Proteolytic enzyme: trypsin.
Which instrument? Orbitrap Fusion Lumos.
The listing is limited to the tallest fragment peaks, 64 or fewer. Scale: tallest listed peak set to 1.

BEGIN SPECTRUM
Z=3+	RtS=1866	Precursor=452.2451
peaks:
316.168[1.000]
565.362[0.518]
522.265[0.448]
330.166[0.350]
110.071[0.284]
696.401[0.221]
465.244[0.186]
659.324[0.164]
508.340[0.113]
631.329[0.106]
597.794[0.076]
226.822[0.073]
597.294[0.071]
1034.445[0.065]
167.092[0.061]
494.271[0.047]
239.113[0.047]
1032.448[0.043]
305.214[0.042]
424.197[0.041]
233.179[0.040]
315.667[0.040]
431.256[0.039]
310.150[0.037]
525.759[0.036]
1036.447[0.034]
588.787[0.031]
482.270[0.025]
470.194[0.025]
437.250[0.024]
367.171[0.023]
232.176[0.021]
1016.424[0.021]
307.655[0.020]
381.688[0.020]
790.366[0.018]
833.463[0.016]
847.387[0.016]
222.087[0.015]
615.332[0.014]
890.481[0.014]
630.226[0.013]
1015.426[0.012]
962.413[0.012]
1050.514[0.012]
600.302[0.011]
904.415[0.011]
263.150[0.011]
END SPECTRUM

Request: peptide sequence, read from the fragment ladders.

Given a precursor m/z of 452.2451 and a charge of 3+, the neutral mass equals 1353.713 Da.

y ions, from the C-terminus, starting at water plus a proton (19.018):
y2 508.340: +489.322 = a gap that may be G + K(+304.21) (this step gives no order)
y3 565.362: +57.022 = G
y4 696.401: +131.039 = M
y5 833.463: +137.062 = H
y6 890.481: +57.018 = G
End of the y ladder to MH+: 464.24 = C(+57.02) with the terminal +304.21

b ladder (N-terminus first), start = proton (1.007):
b1 465.244: +464.237 = C(+57.02) with the terminal +304.21
b2 522.265: +57.021 = G
b3 659.324: +137.059 = H
b4 790.366: +131.042 = M
b5 847.387: +57.021 = G
b6 904.415: +57.028 = G
Remainder from the last b ion to MH+ minus water: 432.30 = K(+304.21)

Matched to [TMTpro]-C[Carbamidomethyl]GHMGGK[TMTpro], 1353.714 Da calc.

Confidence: high
Marked peaks:
ion	m/z
imm(H)	110.07
whole tag	305.21
b3(2+)	330.17
b5(2+)	424.20
a1	437.25
b1	465.24
a2	494.27
y2	508.34
b2	522.27
y3	565.36
a3	631.33
b3	659.32
y4	696.40
b4	790.37
y5	833.46
b5	847.39
y6	890.48
b6	904.42